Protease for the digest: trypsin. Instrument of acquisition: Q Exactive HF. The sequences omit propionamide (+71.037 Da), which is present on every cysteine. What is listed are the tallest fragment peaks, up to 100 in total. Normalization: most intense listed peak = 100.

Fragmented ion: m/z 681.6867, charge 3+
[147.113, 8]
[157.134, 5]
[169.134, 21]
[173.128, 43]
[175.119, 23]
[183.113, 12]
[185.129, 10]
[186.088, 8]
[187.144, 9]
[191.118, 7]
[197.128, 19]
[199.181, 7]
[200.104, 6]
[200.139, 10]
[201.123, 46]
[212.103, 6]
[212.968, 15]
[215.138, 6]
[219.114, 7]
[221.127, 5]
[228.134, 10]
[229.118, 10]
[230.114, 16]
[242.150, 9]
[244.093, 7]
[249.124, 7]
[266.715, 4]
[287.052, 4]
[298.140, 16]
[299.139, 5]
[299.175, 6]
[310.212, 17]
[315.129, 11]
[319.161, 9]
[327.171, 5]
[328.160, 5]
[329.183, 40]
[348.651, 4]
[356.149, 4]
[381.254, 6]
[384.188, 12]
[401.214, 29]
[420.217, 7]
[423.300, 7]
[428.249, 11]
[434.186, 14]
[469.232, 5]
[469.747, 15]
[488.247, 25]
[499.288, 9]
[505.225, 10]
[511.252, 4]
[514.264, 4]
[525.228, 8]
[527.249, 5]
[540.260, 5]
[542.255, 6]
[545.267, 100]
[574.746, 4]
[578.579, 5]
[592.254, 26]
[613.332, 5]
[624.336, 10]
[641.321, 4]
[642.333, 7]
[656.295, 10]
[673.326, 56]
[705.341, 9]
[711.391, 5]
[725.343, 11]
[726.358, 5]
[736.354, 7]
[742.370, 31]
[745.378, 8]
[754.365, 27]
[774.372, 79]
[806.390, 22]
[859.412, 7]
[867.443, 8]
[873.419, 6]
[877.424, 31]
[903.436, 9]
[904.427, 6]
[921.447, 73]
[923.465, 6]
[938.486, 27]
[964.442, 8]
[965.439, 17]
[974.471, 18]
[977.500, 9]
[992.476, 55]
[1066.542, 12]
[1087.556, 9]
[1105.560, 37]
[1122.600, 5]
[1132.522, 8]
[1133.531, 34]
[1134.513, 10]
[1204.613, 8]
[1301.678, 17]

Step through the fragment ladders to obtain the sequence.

The 3+ precursor ion, m/z 681.6867, has neutral mass 2042.038 Da.

Series: y; read from: C-terminus; start: water plus a proton (19.018):
y1 175.119: +156.101 = R
y3 401.214: +226.095 = a gap (could be E + P, in either order)
y4 488.247: +87.033 = S
y5 545.267: +57.020 = G
y6 673.326: +128.059 = Q
y7 774.372: +101.046 = T
y8 921.447: +147.075 = F
y9 992.476: +71.029 = A
y10 1105.560: +113.084 = L/I
y11 1204.613: +99.053 = V
y12 1301.678: +97.065 = P
Intact peptide (MH+) less the final y ion: 741.37 = a gap, left open

The b series goes from the N-terminus, and its starting value is a proton (1.007):
b2 201.123: +200.116 = a gap (could be L/I + S, or T + V, in either order)
b3 329.183: +128.060 = Q
b4 428.249: +99.066 = V
b5 499.288: +71.039 = A
b6 613.332: +114.044 = N
b7 742.370: +129.038 = E
b9 938.486: +196.116 = a gap (could be P + V, in either order)
b11 1122.600: +184.114 = a gap (could be A + L/I, in either order)

The steps fix [200.116]QVANEPVLAFTQGS[226.095]R, where a mass stands for residues that they leave open. L stands for leucine or isoleucine, which have the same mass.

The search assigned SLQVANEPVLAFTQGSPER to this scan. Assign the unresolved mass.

200.116 = SL (calculated 200.116)
226.095 = PE (calculated 226.095)
The whole peptide comes to 2042.043 Da, against 2042.038 measured.

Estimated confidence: 0.99
Peak labels: y1 +R 175.12; y3 +PE 401.21; y4 +S 488.25; y5 +G 545.27; y6 +Q 673.33; y7 +T 774.37; y8 +F 921.45; y9 +A 992.48; y10 +L 1105.56; y11 +V 1204.61; y12 +P 1301.68; b2 +SL 201.12; b3 +Q 329.18; b4 +V 428.25; b5 +A 499.29; b6 +N 613.33; b7 +E 742.37; b9 +PV 938.49; b11 +LA 1122.60; y3-NH3 384.19; y5-H2O 527.25; y6-NH3 656.30; y6-H2O 2+ 328.16; y8-H2O 903.44; y8-NH3 904.43; y9-H2O 974.47; y10-H2O 1087.56; y12-H2O 2+ 642.33; b2-H2O 183.11; b7-NH3 725.34; a2 173.13; internal LA-CO 157.13; internal PV-CO 169.13; internal LA 185.13; internal AN 186.09; internal AF-CO 191.12; internal PV 197.13; internal QV-CO 200.14; internal TQ-H2O 212.10; internal AF 219.11; internal FT-CO 221.13; internal QV 228.13; internal TQ 230.11; internal LQ 242.15; internal NE 244.09; internal FT 249.12; internal PVL 310.21; internal ANE 315.13